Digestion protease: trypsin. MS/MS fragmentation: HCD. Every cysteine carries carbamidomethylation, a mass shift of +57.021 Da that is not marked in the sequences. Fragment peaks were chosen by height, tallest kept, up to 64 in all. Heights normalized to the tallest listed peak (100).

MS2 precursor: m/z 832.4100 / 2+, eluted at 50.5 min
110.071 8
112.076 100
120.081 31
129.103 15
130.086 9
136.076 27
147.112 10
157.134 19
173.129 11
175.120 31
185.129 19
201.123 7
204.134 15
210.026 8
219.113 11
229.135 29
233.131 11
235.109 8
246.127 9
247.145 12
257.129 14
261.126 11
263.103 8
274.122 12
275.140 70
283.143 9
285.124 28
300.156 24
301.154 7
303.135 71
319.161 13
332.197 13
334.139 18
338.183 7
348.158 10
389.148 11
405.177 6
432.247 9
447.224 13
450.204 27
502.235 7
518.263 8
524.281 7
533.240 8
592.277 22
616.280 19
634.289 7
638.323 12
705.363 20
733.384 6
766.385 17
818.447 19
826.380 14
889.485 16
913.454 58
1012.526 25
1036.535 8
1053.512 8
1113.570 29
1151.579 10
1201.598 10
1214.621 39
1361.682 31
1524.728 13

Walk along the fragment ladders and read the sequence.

Precursor (2+) at m/z 832.4100: neutral mass 1662.805 Da.

y ladder as read from the C-terminus, with water plus a proton (19.018) as the base:
y1 175.120: +156.102 = R
y2 338.183: +163.063 = Y
y 524.281: +186.098 = tentatively W, or S + V, order unknown
y 638.323: +114.042 = N
y 766.385: +128.062 = Q
y 913.454: +147.069 = F
y 1012.526: +99.072 = V
y 1113.570: +101.044 = T
y 1214.621: +101.051 = T
y 1361.682: +147.061 = F
y 1524.728: +163.046 = Y
Beyond the last y ion, up to the whole peptide (MH+): 139.08 = P with the terminal +42.01

Stepping through the b ions from the N-terminus, beginning from a proton (1.007):
b 303.135: +302.128 = residues not identified by this step
b 450.204: +147.069 = F

What the steps support is [+42.0106]-PYFTTVFQN(186.098 Da)YR; they leave the rest open.

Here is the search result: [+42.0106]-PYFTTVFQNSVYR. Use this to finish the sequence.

SV accounts for the 186.098 gap (calc. 186.100).
Calculated mass 1662.804 Da; observed 1662.805 Da.

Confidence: 0.99
Peak annotations:
- 112.08: a1
- 120.08: imm F
- 136.08: imm Y
- 173.13: internal TV-CO
- 175.12: y1
- 201.12: internal TV
- 247.15: internal VF
- 275.14: a2
- 283.14: internal NSV-H2O
- 285.12: b2-H2O
- 301.15: internal NSV
- 303.14: b2
- 338.18: y2
- 450.20: b3
- 524.28: y4
- 533.24: b4-H2O
- 634.29: b5-H2O
- 638.32: y5
- 766.39: y6
- 913.45: y7
- 1012.53: y8
- 1113.57: y9
- 1214.62: y10
- 1361.68: y11
- 1524.73: y12